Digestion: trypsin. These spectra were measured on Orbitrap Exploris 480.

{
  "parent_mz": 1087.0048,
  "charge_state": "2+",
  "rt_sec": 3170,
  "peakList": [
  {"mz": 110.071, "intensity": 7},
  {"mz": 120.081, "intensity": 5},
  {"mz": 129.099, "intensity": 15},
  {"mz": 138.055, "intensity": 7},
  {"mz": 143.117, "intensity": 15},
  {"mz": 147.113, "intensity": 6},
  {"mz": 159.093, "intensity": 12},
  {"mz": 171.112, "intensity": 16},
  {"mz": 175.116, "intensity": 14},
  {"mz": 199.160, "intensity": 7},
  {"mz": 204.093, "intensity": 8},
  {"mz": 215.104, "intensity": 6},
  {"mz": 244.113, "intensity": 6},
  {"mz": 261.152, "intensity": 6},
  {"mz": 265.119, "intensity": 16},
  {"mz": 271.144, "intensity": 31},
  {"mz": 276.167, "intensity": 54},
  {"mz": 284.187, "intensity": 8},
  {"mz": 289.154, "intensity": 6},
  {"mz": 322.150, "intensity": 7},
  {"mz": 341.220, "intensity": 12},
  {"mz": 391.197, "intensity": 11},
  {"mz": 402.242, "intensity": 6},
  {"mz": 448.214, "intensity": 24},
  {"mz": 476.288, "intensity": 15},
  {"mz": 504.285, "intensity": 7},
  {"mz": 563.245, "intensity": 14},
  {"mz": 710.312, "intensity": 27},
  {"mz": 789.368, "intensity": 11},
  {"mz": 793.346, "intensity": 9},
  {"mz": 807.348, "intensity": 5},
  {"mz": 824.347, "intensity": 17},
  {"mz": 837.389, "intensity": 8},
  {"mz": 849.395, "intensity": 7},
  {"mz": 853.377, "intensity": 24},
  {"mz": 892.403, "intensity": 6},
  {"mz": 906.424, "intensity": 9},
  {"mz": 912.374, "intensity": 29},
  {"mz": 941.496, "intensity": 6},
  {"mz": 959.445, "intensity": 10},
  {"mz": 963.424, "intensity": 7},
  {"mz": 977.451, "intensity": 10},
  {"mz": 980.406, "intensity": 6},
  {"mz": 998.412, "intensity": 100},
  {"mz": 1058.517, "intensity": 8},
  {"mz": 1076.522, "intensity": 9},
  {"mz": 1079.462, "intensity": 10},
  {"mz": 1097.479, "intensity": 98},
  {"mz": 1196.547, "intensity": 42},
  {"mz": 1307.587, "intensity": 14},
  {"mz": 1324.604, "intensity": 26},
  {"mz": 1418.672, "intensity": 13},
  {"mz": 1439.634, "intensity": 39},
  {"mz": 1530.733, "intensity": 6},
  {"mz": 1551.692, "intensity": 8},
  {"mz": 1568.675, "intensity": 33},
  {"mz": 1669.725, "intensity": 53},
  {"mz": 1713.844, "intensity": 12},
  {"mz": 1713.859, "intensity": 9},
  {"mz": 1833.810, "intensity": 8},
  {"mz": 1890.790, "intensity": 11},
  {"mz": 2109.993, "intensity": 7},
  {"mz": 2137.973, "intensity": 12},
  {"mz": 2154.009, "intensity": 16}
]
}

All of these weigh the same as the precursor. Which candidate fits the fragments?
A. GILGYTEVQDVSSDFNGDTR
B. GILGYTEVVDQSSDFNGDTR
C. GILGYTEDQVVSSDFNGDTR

Option C. b and y ions that find a matching peak: 14 for A, 12 for B and 18 for C.

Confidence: 99%
Explained peaks: {"120.081": "imm(F)", "143.117": "a2", "171.112": "b2", "175.116": "y1", "265.119": "YT internal", "276.167": "y2", "341.220": "b4", "391.197": "y3", "448.214": "y4", "476.288": "a5", "504.285": "b5", "824.347": "y7", "849.395": "b8", "959.445": "b9-H2O", "977.451": "b9", "980.406": "y9-H2O", "998.412": "y9", "1058.517": "b10-H2O", "1076.522": "b10", "1079.462": "y10-H2O", "1097.479": "y10", "1196.547": "y11", "1307.587": "y12-NH3", "1324.604": "y12", "1439.634": "y13", "1568.675": "y14", "1669.725": "y15"}